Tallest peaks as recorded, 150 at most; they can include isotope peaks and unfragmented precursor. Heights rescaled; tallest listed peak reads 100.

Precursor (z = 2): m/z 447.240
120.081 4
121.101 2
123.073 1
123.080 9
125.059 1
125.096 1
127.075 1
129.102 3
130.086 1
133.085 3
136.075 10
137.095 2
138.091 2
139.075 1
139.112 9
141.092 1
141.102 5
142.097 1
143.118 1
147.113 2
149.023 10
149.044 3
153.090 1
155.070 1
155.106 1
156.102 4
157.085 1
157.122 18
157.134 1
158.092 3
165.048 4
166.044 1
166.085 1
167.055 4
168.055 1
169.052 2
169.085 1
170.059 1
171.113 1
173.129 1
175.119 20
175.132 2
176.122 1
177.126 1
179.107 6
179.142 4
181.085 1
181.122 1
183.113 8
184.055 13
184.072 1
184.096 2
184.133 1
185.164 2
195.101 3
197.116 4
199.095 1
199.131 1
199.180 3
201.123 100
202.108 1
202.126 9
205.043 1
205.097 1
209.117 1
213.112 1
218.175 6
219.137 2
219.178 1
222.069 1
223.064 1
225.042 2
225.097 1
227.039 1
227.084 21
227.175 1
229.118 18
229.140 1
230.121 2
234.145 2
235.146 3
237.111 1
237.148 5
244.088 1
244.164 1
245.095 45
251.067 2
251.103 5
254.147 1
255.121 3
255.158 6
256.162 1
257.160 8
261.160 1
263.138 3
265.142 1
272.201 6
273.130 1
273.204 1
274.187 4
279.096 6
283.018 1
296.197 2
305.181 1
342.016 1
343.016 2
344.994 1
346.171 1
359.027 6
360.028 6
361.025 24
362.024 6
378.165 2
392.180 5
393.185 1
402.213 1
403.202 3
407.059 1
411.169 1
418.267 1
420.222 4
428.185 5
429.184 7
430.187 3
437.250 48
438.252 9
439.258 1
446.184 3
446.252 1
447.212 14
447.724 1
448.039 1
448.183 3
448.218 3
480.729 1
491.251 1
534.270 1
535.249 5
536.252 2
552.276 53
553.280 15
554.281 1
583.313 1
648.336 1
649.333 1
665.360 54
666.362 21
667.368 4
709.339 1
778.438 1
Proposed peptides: {"DLIDYVR": 0.99}
Mods: none | Molecular formula: C40H64N10O13 | Source protein: Nucleolar protein 16 (NOP16, Q9Y3C1) | Position in protein: 114-120 | Species: Homo sapiens | Neutral mass: 892.465 Da | Order not shown by the fragments: none
Marked peaks: 175.12 -> y1; 274.19 -> y2; 437.25 -> y3; 552.28 -> y4; 665.36 -> y5; 778.44 -> y6; 229.12 -> b2; 158.09 -> y1-NH3; 257.16 -> y2-NH3; 420.22 -> y3-NH3; 534.27 -> y4-H2O; 535.25 -> y4-NH3; 648.34 -> y5-NH3; 201.12 -> a2; 199.18 -> LI-CO internal; 227.18 -> LI internal; 235.15 -> YV-CO internal; 251.10 -> DY-CO internal; 263.14 -> YV internal; 279.10 -> DY internal; 378.17 -> DYV internal; 392.18 -> IDY internal; 491.25 -> IDYV internal; 136.08 -> Y immonium; 176.12 -> y1 isotope; 202.13 -> a2 isotope; 230.12 -> b2 isotope; 393.19 -> IDY internal isotope; 438.25 -> y3 isotope; 439.26 -> y3 2nd isotope; 536.25 -> y4-NH3 isotope; 553.28 -> y4 isotope; 554.28 -> y4 2nd isotope; 666.36 -> y5 isotope; 667.37 -> y5 2nd isotope

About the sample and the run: The analysed material came from Homo sapiens. Conditions of this sample: strain: Flp-In 293 T-REx; material: cells; genotype: BirA*-GR3KR SUMOylation-deficient glucocorticoid receptor (K277,293,703R), tetracycline-inducible; treatment: dexamethasone; time: 6 h; extract: Strep-Tactin biotin pull-down. The peptides result from digestion with trypsin. Fragmentation was carried out by HCD, with LTQ Orbitrap Elite as the instrument.